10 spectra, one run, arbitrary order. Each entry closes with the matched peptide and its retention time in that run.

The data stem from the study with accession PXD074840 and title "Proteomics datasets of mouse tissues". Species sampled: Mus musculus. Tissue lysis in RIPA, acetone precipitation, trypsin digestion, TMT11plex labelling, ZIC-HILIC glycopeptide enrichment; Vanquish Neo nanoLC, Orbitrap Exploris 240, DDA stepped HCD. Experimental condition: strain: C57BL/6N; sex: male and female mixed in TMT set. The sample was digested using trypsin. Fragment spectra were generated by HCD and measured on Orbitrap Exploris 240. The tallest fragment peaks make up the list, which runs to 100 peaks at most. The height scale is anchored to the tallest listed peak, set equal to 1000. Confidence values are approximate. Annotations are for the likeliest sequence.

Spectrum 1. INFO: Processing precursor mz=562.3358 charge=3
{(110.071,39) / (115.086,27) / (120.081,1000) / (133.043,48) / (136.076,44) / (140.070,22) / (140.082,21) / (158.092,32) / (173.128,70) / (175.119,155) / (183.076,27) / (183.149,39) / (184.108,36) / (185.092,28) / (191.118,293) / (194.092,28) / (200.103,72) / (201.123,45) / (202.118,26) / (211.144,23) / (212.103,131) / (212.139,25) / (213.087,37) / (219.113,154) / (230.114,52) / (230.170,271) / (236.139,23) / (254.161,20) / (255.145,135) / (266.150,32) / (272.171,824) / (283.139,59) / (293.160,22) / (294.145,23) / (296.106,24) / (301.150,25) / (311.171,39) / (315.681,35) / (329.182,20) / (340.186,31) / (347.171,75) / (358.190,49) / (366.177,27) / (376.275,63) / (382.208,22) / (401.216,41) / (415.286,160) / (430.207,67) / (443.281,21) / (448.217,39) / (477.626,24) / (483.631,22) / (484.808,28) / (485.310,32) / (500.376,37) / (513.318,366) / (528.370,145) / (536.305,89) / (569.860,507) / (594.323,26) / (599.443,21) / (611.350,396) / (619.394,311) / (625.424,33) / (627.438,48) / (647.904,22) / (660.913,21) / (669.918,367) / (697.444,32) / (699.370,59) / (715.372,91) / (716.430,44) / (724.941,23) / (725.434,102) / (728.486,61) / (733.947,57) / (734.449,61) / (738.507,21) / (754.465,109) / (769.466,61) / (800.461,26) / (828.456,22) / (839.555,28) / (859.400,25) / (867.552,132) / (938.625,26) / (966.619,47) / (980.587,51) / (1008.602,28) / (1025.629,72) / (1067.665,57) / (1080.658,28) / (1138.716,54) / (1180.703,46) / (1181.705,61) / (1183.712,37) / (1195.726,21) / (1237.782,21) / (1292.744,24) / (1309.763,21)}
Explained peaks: y1 +R (175.12), y2 +P (272.17), y3 +E (401.22), y5 +PI (611.35), y6^2 +K(tmt) (484.81), y7 +G (1025.63), y7^2 (513.32), y8 +I (1138.72), y8^2 (569.86), y9 +V (1237.78), y9^2 (619.39), y10^2 +T (669.92), y11^2 +Q (733.95), y12^2 +A (769.47), b2 +FA (219.11), b3 +Q (347.17), b4 +T (448.22), y1-NH3 (158.09), y2-H2O (254.16), y2-NH3 (255.15), y5-NH3 (594.32), y7-NH3 (1008.60), y10-H2O^2 (660.91), y11-H2O^2 (724.94), y11-NH3^2 (725.43), b4-H2O (430.21), a2 (191.12), internal TV-CO (173.13), internal PI-CO (183.15), internal AQ (200.10), internal TV (201.12), internal QT-CO (202.12), internal PI (211.14), internal QT-H2O (212.10), internal QT (230.11), internal AQT-H2O (283.14), internal AQT (301.15), internal QTV-H2O (311.17), internal QTV (329.18), internal PIE (340.19), internal GK(tmt) (415.29), internal IGK(tmt) (528.37), internal IGK(tmt)P (625.42), internal VIGK(tmt) (627.44), internal K(tmt)PIE (697.44), imm F (120.08), whole tag (230.17), y6^2 iso1 (485.31), y11^2 iso1 (734.45)
Suggested sequence: FAQTVIGK(tmt)PIEPR - confident
Elution time: 39.9 minutes

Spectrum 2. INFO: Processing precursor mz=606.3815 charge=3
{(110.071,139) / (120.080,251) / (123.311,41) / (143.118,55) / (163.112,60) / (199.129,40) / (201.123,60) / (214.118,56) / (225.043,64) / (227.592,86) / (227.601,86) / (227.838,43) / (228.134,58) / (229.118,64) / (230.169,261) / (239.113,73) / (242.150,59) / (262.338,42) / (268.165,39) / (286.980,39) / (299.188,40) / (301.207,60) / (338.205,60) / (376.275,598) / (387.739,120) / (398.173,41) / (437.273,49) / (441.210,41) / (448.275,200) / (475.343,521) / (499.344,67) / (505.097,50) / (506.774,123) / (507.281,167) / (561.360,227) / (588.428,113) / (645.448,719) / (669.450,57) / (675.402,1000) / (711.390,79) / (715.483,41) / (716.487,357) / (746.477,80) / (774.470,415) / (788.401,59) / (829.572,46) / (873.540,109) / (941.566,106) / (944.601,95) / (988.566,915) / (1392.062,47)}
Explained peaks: y1 +K(tmt) (376.28), y2 +V (475.34), y3 +L (588.43), y4 +G (645.45), y5 +A (716.49), y6 +I (829.57), y7 +D (944.60), b1 +(tmt)-A (301.21), b2 +F (448.28), b3 +L (561.36), b4 +N (675.40), b5 +V (774.47), b6 +V (873.54), b7 +D (988.57), a5 (746.48), internal DI-CO (201.12), internal NV (214.12), internal LN (228.13), internal DI (229.12), internal IAG (242.15), imm F (120.08), whole tag (230.17)
Suggested sequence: (tmt)-AFLNVVDIAGLVK(tmt) - confident
Elution time: 83.1 minutes

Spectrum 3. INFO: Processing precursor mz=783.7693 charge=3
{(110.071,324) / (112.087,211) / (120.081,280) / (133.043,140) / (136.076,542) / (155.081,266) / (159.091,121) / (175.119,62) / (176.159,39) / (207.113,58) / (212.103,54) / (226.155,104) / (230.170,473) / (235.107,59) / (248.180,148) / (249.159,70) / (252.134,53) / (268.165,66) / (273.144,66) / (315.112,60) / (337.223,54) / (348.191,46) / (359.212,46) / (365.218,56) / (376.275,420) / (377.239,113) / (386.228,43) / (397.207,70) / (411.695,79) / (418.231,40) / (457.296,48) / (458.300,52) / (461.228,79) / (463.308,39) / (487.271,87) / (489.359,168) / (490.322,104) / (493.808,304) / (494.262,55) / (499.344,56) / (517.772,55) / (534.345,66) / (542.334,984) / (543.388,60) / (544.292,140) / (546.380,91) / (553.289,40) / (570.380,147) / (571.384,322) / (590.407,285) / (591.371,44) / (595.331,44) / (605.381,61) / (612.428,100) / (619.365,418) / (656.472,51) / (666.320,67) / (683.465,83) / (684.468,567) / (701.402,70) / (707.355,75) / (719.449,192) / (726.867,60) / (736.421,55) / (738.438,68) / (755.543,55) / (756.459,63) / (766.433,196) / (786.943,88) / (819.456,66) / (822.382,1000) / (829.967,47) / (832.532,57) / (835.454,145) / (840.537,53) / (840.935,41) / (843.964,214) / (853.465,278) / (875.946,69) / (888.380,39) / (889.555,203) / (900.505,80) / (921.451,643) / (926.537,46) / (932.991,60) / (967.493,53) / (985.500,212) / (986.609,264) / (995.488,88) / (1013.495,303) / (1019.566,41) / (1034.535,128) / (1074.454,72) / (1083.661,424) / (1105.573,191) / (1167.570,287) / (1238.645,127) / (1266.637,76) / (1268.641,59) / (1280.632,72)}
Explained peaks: y1 +K(tmt) (376.28), y2 +L (489.36), y3 +T (590.41), y4 +E (719.45), y5 +L (832.53), y6 +G (889.56), y7 +P (986.61), y7^2 (493.81), y8 +P (1083.66), y8^2 (542.33), b1 +(tmt)-F (377.24), b2 +L (490.32), b3 +E (619.37), b4 +F (766.43), b5 +S (853.47), b6 +C(cam) (1013.50), b8 +PG (1167.57), b9 +V (1266.64), b5-H2O (835.45), b6-H2O (995.49), a3 (591.37), a4 (738.44), a6 (985.50), a9 (1238.65), internal PPG (252.13), internal PGL (268.17), internal C(cam)PG (315.11), internal PPGL (365.22), internal PGLE (397.21), internal PPGLE (494.26), imm F (120.08), imm C(cam) (133.04), whole tag (230.17)
Suggested sequence: (tmt)-FLEFSC(cam)PGVPPGLETLK(tmt) - confident
Elution time: 74.4 minutes

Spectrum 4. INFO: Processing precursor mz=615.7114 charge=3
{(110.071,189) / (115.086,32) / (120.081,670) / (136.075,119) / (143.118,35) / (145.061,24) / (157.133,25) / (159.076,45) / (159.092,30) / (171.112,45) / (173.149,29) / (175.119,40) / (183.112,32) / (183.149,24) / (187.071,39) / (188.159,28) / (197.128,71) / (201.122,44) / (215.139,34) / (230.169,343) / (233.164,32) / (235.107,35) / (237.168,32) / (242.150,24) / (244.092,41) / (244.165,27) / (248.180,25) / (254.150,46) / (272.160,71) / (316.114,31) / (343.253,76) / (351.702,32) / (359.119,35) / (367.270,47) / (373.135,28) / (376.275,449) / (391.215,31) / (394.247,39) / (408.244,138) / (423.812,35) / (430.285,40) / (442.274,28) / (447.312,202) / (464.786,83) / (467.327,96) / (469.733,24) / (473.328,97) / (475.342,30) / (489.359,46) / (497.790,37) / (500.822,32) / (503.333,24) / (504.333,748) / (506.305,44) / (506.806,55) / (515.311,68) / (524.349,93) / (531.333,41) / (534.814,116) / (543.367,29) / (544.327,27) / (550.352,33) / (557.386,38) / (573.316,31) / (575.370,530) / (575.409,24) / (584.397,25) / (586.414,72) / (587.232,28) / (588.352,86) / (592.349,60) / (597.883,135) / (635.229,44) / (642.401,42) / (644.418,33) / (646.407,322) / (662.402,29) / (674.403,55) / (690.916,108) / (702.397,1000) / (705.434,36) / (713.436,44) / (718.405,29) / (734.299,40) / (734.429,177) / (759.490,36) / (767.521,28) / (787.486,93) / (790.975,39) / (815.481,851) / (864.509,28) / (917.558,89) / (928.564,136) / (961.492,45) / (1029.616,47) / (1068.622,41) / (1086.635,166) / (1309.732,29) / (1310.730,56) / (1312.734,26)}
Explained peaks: y1 +K(tmt) (376.28), y2 +A (447.31), y3 +G (504.33), y4 +A (575.37), y5 +A (646.41), y6 +L (759.49), y8 +TG (917.56), b1 +(tmt)-I (343.25), b2 +S (430.29), b3 +T (531.33), b4 +G (588.35), b5 +N (702.40), b6 +I (815.48), b7 +I (928.56), b8 +T (1029.62), b9 +G (1086.64), b9-H2O (1068.62), a3 (503.33), a5 (674.40), a6 (787.49), internal GL-CO (143.12), internal TG (159.08), internal GL (171.11), internal IT-H2O (197.13), internal IT (215.14), internal GLA (242.15), internal ITG-H2O (254.15), internal ITG (272.16), whole tag (230.17)
Suggested sequence: (tmt)-ISTGNIITGLAAGAK(tmt) - confident
Elution time: 61.3 minutes

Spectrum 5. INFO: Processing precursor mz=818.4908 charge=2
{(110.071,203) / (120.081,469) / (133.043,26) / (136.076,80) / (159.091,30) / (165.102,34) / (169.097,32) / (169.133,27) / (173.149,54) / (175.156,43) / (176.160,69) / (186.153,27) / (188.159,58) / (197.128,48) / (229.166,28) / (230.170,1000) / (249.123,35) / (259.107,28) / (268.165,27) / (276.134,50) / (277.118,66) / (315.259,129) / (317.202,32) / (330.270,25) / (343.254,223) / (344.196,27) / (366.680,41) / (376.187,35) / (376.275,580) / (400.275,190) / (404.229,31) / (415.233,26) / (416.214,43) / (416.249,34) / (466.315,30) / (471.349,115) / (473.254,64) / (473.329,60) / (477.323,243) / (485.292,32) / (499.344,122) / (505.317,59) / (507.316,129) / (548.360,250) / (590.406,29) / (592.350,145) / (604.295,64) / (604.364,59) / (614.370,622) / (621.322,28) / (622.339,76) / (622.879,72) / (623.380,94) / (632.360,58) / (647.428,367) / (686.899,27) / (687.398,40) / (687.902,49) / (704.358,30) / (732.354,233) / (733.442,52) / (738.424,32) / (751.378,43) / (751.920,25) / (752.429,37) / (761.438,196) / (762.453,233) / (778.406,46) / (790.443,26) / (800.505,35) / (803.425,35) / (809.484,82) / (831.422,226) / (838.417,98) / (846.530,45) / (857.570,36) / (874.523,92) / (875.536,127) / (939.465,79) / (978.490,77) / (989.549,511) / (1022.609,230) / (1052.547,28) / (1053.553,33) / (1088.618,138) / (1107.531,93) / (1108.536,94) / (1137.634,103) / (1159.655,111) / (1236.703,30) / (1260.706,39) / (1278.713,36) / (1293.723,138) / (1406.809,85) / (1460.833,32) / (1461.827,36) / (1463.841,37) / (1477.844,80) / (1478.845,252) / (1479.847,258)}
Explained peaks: y1 +K(tmt) (376.28), y2 +T (477.32), y3 +A (548.36), y4 +V (647.43), y5 +D (762.45), y6 +I (875.54), y7 +F (1022.61), y8 +D (1137.63), y9 +V (1236.70), y10 +G (1293.72), b1 +(tmt)-L (343.25), b2 +G (400.28), b3 +V (499.34), b4 +D (614.37), b5 +F (761.44), b6 +I (874.52), b7 +D (989.55), b8 +V (1088.62), b9 +A (1159.66), b10 +T (1260.71), a1 (315.26), a3 (471.35), a5 (733.44), a6 (846.53), precursor-H2O^2 (809.48), internal DFI (376.19), imm F (120.08), whole tag (230.17)
Suggested sequence: (tmt)-LGVDFIDVATK(tmt) - confident
Elution time: 66.8 minutes

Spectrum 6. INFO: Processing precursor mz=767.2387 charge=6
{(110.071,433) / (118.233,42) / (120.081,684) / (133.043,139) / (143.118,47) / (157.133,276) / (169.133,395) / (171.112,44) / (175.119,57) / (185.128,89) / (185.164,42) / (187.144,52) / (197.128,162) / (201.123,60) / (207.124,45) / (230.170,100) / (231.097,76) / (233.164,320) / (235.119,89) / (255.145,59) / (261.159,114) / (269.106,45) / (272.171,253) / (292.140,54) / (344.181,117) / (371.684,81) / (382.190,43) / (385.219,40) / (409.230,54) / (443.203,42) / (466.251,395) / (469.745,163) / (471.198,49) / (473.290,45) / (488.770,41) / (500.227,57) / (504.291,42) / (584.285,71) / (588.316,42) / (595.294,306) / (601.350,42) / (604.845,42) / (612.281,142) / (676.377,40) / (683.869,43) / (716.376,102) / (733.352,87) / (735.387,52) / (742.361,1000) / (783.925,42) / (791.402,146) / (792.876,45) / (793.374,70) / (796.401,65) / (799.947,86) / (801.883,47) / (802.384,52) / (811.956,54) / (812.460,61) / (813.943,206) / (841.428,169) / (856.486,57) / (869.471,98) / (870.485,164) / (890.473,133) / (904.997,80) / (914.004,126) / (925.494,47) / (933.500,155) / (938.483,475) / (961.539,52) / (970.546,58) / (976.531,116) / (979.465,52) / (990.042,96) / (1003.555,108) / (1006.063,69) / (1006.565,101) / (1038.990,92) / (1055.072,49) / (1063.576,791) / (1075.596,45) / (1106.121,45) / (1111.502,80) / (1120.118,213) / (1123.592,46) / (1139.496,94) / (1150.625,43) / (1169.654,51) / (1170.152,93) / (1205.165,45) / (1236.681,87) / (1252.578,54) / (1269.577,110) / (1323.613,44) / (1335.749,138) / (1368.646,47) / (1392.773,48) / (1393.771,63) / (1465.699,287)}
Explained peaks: y1 +R (175.12), y2 +P (272.17), y3 +H (409.23), y4 +G (466.25), y5 +E (595.29), y6 +F (742.36), y6^2 (371.68), y7 +V (841.43), y8 +P (938.48), y8^2 (469.75), y12 (1269.58), y13 +V (1368.65), y14 +P (1465.70), y14^2 (733.35), y15^2 +H (801.88), y19^2 (1038.99), b2 +FL (261.16), b6 (976.53), b6^2 (488.77), b7 +F (1123.59), b8 +L (1236.68), b9 +V (1335.75), b10 +G (1392.77), b12^2 +PH (813.94), b13^2 +I (870.49), b14^2 +S (914.00), b15^2 +L (970.55), b16^2 +A (1006.06), b17^2 +D (1063.58), b18^2 +L (1120.12), b19^2 +V (1169.65), b20^2 +A (1205.17), y2-NH3 (255.15), y15-H2O^2 (792.88), y15-NH3^2 (793.37), y18-H2O^2 (979.47), b14-H2O^2 (905.00), b15-H2O^2 (961.54), b17-NH3^2 (1055.07), a2 (233.16), internal VA-CO (143.12), internal LA-CO (157.13), internal PV-CO (169.13), internal VA (171.11), internal LA (185.13), internal PV (197.13), internal IS (201.12), internal PH-CO (207.12), internal TE (231.10), internal PH (235.12), internal MH (269.11), internal GPH (292.14), internal ITE (344.18), internal LMH (382.19), internal FEGH (471.20), internal DK(tmt) (473.29), internal DK(tmt)D (588.32), internal QDK(tmt) (601.35), internal QDK(tmt)D (716.38), internal DK(tmt)DF (735.39), imm H (110.07), imm F (120.08), imm C(cam) (133.04), whole tag (230.17), y15^2 iso1 (802.38), b16^2 iso1 (1006.57), b19^2 iso1 (1170.15), b10 iso1 (1393.77)
Suggested sequence: FLQDK(tmt)DFLVGPHISLADLVAITELMHPVGGGC(cam)PVFEGHPR - confident
Elution time: 86.2 minutes

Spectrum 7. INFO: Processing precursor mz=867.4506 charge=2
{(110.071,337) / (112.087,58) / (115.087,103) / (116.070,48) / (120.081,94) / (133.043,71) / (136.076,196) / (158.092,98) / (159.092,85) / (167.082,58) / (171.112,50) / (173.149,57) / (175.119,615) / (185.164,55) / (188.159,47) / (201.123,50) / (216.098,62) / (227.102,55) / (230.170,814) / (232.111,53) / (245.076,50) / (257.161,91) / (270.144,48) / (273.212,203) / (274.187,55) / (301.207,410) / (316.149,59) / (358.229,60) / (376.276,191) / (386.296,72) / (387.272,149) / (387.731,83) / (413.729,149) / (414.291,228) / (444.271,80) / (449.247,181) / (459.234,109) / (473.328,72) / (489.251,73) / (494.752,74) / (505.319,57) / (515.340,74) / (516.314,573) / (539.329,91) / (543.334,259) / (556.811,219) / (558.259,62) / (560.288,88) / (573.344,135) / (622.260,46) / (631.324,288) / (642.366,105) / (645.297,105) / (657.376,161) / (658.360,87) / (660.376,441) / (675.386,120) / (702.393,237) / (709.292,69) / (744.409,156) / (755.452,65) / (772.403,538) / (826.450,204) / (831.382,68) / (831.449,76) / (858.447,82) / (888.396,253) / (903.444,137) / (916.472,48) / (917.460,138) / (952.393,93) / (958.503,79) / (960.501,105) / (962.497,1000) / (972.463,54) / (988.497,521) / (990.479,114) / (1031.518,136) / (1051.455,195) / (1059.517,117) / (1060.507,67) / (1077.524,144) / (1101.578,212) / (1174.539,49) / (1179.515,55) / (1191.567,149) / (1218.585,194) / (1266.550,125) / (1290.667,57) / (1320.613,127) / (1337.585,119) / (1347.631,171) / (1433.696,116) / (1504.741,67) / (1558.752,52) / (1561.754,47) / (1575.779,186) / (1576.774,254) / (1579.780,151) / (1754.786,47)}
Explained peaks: y1 +R (175.12), y2 +V (274.19), y3 +I (387.27), y4 +E (516.31), y7 +SLD (831.45), y8 +M (962.50), y9 +N(deam) (1077.52), y10 +N (1191.57), y11 +E (1320.61), y12 +L (1433.70), b1 +(tmt)-A (301.21), b2 +L (414.29), b3 +E (543.33), b4 +N (657.38), b5 +N(deam) (772.40), b6 +M (903.44), b7 +S (990.48), b9 +LD (1218.59), b10 +E (1347.63), y1-NH3 (158.09), y2-NH3 (257.16), y9-H2O (1059.52), y9-NH3 (1060.51), y10-NH3 (1174.54), b7-H2O (972.46), a1 (273.21), a2 (386.30), a3 (515.34), a5 (744.41), precursor-H2O^2 (858.45), internal SL (201.12), internal DE (245.08), internal SLD (316.15), imm R-NH3 (112.09), whole tag (230.17)
Suggested sequence: (tmt)-ALENN(deam)MSLDEIVR - confident
Elution time: 56.9 minutes

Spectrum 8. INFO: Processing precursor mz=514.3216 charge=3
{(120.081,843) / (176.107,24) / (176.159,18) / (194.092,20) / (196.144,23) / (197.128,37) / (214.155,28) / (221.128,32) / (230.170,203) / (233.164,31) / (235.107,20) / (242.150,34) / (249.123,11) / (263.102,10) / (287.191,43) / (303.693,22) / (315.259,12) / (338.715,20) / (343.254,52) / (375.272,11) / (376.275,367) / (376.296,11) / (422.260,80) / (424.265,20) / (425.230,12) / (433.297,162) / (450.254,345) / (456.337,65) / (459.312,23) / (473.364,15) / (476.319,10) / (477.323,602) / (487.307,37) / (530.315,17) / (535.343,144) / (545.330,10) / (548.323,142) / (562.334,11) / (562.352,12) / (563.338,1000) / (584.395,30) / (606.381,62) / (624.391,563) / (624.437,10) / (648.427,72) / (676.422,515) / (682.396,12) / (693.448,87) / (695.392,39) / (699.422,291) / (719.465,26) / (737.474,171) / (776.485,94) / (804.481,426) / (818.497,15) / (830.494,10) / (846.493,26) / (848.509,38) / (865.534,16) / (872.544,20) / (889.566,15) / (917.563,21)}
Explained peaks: y1 +K(tmt) (376.28), y2 +T (477.32), y3 +F (624.39), y4 +I (737.47), y5 +Q (865.53), b1 +(tmt)-G (287.19), b2 +Y (450.25), b3 +L (563.34), b4 +L (676.42), b5 +Q (804.48), b6 +I (917.56), y2-H2O (459.31), y3-H2O (606.38), y3-H2O^2 (303.69), y4-H2O (719.47), y5-NH3 (848.51), y5-H2O^2 (424.27), b3-H2O (545.33), a2 (422.26), a3 (535.34), a4 (648.43), a5 (776.49), a6 (889.57), internal LQ-CO (214.16), internal FT-CO (221.13), internal LQ (242.15), internal FT (249.12), imm F (120.08), whole tag (230.17)
Suggested sequence: (tmt)-GYLLQIFTK(tmt) - confident
Elution time: 74.0 minutes

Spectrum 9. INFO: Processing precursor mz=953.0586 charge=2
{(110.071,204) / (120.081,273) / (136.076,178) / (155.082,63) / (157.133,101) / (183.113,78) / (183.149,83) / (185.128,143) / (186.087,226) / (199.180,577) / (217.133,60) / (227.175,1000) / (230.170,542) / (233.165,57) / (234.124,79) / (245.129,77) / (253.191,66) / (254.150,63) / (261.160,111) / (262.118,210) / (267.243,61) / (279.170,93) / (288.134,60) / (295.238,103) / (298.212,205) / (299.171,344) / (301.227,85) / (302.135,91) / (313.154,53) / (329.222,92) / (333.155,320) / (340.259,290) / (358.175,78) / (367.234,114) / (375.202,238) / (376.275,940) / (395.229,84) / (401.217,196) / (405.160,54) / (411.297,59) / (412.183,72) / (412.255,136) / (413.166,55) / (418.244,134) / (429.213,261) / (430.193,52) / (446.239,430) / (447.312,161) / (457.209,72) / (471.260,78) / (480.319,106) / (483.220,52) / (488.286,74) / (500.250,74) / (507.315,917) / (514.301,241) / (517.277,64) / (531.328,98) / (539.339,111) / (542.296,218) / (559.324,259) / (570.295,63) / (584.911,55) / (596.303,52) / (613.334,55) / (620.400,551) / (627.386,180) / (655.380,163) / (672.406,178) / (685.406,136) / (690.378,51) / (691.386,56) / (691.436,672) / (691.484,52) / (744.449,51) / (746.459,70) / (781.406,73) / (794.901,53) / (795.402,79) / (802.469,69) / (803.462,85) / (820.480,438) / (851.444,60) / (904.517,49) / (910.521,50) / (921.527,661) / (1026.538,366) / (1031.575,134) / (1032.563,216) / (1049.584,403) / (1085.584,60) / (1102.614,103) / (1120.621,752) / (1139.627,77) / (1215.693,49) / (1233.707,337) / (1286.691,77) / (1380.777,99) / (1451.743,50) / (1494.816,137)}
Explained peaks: y1 +K(tmt) (376.28), y2 +M (507.32), y3 +L (620.40), y4 +A (691.44), y5 +E (820.48), y6 +T (921.53), y7 +Q (1049.58), y8 +A (1120.62), y9 +L (1233.71), y10 +F (1380.78), y11 +N (1494.82), b2 +IL (227.18), b3 +L (340.26), b4 +A (411.30), b6 +NF (672.41), y5-H2O (802.47), y7-H2O (1031.58), y7-NH3 (1032.56), y8-H2O (1102.61), y9-H2O (1215.69), b6-NH3 (655.38), a2 (199.18), internal LA-CO (157.13), internal LA (185.13), internal AN (186.09), internal FL-CO (233.17), internal NF-CO (234.12), internal FL (261.16), internal NF (262.12), internal LLA (298.21), internal LAN (299.17), internal TEA (302.14), internal ANF (333.16), internal NFL (375.20), internal LLAN (412.26), internal AQTE (430.19), internal LANF (446.24), imm F (120.08), whole tag (230.17)
Suggested sequence: ILLANFLAQTEALMK(tmt) - confident
Elution time: 87.9 minutes

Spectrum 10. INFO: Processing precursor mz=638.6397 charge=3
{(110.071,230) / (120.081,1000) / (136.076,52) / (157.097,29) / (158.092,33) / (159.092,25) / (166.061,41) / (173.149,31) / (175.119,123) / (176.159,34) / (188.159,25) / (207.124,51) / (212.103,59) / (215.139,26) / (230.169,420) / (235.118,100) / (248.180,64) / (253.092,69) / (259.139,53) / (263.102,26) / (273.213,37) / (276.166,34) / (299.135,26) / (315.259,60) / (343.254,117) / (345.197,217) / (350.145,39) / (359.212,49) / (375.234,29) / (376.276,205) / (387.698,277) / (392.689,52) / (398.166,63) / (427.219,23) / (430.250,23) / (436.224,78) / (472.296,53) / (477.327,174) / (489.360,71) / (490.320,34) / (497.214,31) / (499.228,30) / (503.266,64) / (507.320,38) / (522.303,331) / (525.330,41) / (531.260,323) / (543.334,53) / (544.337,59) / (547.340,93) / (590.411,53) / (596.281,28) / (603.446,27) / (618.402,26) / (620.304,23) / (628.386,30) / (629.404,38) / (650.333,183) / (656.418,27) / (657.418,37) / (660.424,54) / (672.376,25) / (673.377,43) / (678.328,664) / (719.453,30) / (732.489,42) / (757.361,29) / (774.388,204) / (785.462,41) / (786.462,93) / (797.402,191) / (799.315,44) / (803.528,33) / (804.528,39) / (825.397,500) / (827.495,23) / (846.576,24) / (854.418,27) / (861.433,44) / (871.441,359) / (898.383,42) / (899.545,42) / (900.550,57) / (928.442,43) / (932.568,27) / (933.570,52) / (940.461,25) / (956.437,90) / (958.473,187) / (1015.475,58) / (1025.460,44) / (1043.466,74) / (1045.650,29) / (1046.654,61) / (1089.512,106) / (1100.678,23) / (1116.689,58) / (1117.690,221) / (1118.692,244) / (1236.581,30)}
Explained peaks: y1 +R (175.12), y2 +T (276.17), y3 +V (375.23), y4 +F (522.30), y6 +HD (774.39), y6^2 (387.70), y7 +P (871.44), y7^2 (436.22), y8 +S (958.47), y9 +M (1089.51), y10 +F (1236.58), b1 +(tmt)-N(deam) (345.20), b3 +GE (531.26), b4 +F (678.33), b5 +F (825.40), b6 +M (956.44), b7 +S (1043.47), y1-NH3 (158.09), y2-NH3 (259.14), y5-NH3 (620.30), y6-NH3 (757.36), y7-NH3 (854.42), y7-H2O^2 (427.22), y8-H2O (940.46), b7-H2O (1025.46), a3 (503.27), a4 (650.33), a5 (797.40), a6 (928.44), a7 (1015.48), internal PH-CO (207.12), internal PH (235.12), internal HD (253.09), internal DF (263.10), internal PHD (350.15), internal PHDF (497.21), internal HDFV (499.23), internal PHDFV (596.28), imm H (110.07), imm F (120.08), whole tag (230.17)
Suggested sequence: (tmt)-N(deam)GEFFMSPHDFVTR - confident
Elution time: 56.2 minutes